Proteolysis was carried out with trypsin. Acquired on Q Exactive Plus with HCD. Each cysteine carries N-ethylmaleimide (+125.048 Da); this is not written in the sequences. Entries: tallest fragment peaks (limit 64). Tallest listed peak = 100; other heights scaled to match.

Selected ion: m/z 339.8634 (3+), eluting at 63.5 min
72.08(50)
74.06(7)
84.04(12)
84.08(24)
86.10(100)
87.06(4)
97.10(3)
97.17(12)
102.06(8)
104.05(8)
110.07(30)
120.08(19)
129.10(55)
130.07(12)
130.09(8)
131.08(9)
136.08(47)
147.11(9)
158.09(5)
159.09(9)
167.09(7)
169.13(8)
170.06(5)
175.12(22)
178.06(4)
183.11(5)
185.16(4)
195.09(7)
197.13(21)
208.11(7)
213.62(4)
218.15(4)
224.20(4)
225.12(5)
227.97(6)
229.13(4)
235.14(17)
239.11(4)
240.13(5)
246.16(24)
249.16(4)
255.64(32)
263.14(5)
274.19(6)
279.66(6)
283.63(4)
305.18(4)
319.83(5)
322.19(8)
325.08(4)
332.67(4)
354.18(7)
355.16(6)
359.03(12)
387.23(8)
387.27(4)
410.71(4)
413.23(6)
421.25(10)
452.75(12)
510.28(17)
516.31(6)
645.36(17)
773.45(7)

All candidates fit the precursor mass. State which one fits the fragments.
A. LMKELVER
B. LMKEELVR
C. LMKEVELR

B: LMKEELVR. Compare the matched b and y ions: 6 for A, 8 for B and 6 for C.

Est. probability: 99%
Identified fragments: 72.08 (immonium V), 84.04 (immonium E-H2O), 84.08 (immonium K-NH3), 86.10 (immonium L/I), 102.06 (immonium E), 104.05 (immonium M), 158.09 (y1-NH3), 175.12 (y1), 274.19 (y2), 387.23 (y6++), 387.27 (y3), 413.23 (b7-H2O++), 452.75 (y7++), 516.31 (y4), 645.36 (y5), 773.45 (y6)